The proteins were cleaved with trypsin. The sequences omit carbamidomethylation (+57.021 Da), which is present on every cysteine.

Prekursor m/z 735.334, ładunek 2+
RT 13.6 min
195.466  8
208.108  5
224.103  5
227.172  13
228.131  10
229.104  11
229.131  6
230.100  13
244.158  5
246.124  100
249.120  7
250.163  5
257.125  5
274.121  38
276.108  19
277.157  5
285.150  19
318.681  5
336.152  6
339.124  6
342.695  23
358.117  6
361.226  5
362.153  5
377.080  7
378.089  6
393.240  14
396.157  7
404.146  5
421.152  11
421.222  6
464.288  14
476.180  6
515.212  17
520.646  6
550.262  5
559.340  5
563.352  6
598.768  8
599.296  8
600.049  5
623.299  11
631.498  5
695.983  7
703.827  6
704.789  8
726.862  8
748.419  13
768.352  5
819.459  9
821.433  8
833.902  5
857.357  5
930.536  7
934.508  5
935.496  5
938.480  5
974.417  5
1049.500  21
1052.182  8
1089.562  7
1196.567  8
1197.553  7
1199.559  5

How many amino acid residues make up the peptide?
Residues: 13.

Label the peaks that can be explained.
y4 464.288
y5 563.352
y8 819.459
y9 934.508
y11 1196.567
b2 274.121
b3 421.152
a2 246.124
int(AGQ) 257.125

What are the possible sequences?
CLM[Oxidation]DDAGQVAFVK
Posterior probability: 99%

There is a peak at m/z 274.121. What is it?
The peak at m/z 274.121 is the ion b2, which here means the first 2 residues (CL), charge 1+.

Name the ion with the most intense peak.
m/z 246.124 = a2; the first 2 residues (CL), charge 1+, minus CO.